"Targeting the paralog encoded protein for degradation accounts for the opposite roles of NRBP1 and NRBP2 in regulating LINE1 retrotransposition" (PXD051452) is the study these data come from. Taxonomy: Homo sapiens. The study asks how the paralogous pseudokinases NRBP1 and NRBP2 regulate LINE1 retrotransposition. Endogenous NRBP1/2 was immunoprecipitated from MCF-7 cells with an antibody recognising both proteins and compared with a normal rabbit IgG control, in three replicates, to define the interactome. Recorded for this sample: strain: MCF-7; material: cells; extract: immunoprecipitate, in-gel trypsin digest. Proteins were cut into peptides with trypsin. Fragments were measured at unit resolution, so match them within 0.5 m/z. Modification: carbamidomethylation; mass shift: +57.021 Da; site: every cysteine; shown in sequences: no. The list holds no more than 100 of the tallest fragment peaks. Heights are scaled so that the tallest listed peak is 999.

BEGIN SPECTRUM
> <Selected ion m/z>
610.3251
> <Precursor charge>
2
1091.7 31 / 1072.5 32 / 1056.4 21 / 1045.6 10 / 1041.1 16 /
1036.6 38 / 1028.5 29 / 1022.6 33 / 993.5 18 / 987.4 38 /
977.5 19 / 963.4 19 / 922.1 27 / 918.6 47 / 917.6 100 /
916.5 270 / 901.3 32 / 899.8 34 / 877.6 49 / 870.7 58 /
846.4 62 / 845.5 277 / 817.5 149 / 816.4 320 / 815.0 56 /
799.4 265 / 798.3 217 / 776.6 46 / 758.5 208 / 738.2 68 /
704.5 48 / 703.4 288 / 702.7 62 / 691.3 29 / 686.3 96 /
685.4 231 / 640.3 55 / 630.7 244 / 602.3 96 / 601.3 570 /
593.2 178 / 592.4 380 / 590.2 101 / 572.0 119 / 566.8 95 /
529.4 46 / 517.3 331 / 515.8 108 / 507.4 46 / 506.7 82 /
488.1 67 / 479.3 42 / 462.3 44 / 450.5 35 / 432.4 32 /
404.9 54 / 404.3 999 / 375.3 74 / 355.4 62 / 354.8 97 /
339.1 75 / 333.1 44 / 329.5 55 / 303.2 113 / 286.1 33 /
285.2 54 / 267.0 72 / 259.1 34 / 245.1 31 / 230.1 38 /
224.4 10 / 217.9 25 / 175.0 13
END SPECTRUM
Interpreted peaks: 303.2 [y2]; 404.3 [y3]; 517.3 [y4]; 758.5 [y6]; 845.5 [y7]; 916.5 [y8]; 515.8 [y9++]; 375.3 [b3]; 462.3 [b4]; 590.2 [b5]; 703.4 [b6]; 816.4 [b7]; 1045.6 [b9]; 285.2 [y2-H2O]; 685.4 [b6-H2O]; 799.4 [b7-NH3]; 1028.5 [b9-NH3]; 601.3 [parent-H2O++]; 686.3 [b6-H2O M+1]; 704.5 [b6 M+1]; 817.5 [b7 M+1]; 846.4 [y7 M+1]
Interpretation: (+42.01)-FNASQLITQR
Probability: 85%
Next best: none found
Modifications: acetylation on the N-terminus
Monoisotopic mass: 1218.6357 Da
Error: -0.0 ppm
Intensity explained: 59%
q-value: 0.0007
Protein's organism: Homo sapiens
Observed mass: 1218.636 Da
Order not fixed by the main ion series: none